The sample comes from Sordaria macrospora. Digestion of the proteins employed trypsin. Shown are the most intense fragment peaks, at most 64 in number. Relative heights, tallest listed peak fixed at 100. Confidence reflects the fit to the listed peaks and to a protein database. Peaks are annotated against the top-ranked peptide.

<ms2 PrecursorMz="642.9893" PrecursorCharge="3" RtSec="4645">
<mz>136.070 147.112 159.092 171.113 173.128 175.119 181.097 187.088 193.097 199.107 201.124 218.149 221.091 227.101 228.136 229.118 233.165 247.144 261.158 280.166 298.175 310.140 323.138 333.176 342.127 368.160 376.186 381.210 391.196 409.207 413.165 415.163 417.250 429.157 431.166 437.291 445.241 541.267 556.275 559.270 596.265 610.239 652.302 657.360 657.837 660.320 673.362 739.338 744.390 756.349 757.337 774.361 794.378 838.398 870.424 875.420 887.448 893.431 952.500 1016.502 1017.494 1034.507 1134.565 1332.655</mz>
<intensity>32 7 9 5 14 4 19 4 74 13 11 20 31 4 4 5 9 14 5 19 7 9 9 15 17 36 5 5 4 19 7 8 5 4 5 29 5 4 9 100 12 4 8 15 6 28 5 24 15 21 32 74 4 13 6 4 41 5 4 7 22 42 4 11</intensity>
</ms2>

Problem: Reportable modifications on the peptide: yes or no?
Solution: Modifications to report: none.

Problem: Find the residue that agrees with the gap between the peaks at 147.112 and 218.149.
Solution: Between the peaks lies a gap of 71.037, matching alanine (A), for which the residue mass is 71.037.

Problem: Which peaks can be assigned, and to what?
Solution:
559.270 → y5
193.097 → a2
774.361 → y7
1034.507 → y9
887.448 → y8
368.160 → b3
757.337 → y7-17
221.091 → b2
660.320 → y6
1017.494 → y9-17
756.349 → y7-18
218.149 → y2
280.166 → int PTV-18
181.097 → int PT-18
342.127 → int PED
333.176 → y3
247.144 → int FV
199.107 → int PT
596.265 → b5
201.124 → y2-17
233.165 → int FL-28
147.112 → y1
298.175 → int PTV
413.165 → int PEDA
1016.502 → y9-18
657.837 → y12-17(2+)
870.424 → y8-17
445.241 → int PTVF
171.113 → int PT-28
376.186 → int FVE
229.118 → int VE
893.431 → b8
261.158 → int FL
228.136 → int LN
227.101 → int EP
875.420 → b8-18

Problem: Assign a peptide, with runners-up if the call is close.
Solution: GYFVEPTVFLNTPEDAK
Conf.: confident
Lower-ranked matches: none close